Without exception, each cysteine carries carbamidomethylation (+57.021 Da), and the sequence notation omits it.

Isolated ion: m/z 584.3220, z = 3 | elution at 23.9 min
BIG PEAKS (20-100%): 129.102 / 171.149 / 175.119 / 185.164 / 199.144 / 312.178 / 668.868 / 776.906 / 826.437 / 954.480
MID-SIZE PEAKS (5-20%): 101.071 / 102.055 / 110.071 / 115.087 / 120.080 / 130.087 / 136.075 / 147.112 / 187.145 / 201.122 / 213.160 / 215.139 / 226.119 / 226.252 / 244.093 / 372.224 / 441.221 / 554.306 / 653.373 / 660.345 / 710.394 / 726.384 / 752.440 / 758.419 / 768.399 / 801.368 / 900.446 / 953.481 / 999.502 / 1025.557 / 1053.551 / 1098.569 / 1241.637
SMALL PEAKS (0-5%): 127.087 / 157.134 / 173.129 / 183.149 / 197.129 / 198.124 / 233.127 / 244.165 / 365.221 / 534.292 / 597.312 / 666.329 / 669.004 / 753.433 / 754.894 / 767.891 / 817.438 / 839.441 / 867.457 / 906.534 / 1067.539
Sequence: VVTDLRAEDVVLEHR
Conf.: 99%
Chemical formula: C75H127N23O25
Precursor mass error: +3.9 ppm
Intensity explained: 66%
Bond coverage: 12 of 14
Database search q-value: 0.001
Order not shown by the fragments: L5-R6, A7-E8
Ions assigned: 102.055 (immonium E) | 110.071 (immonium H) | 171.149 (a2) | 173.129 (int. VT-CO) | 175.119 (y1) | 185.164 (int. VL-CO) | 199.144 (b2) | 201.122 (int. VT) | 213.160 (int. VL) | 312.178 (y2) | 441.221 (y3) | 554.306 (y4) | 653.373 (y5) | 660.345 (y11-NH3++) | 668.868 (y11++) | 726.384 (y12++) | 752.440 (y6) | 767.891 (y13-H2O++) | 768.399 (y13-NH3++) | 776.906 (y13++) | 817.438 (y14-H2O++) | 826.437 (y14++) | 867.457 (y7) | 999.502 (b9) | 1067.539 (y9) | 1098.569 (b10)

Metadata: Digestion protease: trypsin. Spectrometer: Orbitrap Exploris 480.